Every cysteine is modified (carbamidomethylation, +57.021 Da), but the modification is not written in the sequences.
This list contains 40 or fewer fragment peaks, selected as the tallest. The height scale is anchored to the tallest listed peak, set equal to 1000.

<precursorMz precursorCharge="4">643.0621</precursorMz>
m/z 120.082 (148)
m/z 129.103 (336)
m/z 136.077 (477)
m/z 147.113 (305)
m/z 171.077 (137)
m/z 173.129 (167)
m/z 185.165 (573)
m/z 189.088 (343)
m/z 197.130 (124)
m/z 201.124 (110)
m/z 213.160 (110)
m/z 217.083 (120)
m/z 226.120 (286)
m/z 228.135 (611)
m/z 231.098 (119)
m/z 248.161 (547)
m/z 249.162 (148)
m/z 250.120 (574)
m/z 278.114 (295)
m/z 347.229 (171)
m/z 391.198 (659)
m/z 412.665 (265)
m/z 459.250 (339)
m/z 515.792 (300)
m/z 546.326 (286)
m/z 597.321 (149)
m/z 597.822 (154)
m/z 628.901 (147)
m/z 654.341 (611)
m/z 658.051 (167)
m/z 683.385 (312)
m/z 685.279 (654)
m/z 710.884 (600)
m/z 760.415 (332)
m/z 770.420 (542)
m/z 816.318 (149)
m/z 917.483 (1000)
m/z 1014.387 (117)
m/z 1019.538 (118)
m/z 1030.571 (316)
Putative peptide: EENKSDMN[Deamidated]TVLNYIFSHAQVTK 95%
Modified residues: deamidation on N8
Monoisotopic mass: 2568.2166 Da
Explained intensity: 88%
Bonds covered: 12 of 21
Observed mass: 2568.219 Da
Fragment matches:
immonium F: 120.082
y1-H2O: 129.103
immonium Y: 136.077
y1: 147.113
internal TV-CO: 173.129
internal VL-CO: 185.165
internal N[Deamidated]T-CO: 189.088
internal TV: 201.124
internal VL: 213.160
internal N[Deamidated]T: 217.083
internal LN: 228.135
a2: 231.098
y2: 248.161
internal NY-CO: 250.120
internal NY: 278.114
y3: 347.229
internal LNY: 391.198
y8^2+: 459.250
y9^2+: 515.792
y5: 546.326
y10^2+: 597.321
y10^2+ isotope: 597.822
y11^2+: 654.341
y6: 683.385
b6-H2O: 685.279
y12^2+: 710.884
y13^2+: 760.415
y7: 770.420
b7-H2O: 816.318
y8: 917.483
y9: 1030.571

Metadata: The sample analysed here came from Homo sapiens. Enzyme: trypsin. Fragmentation used: HCD.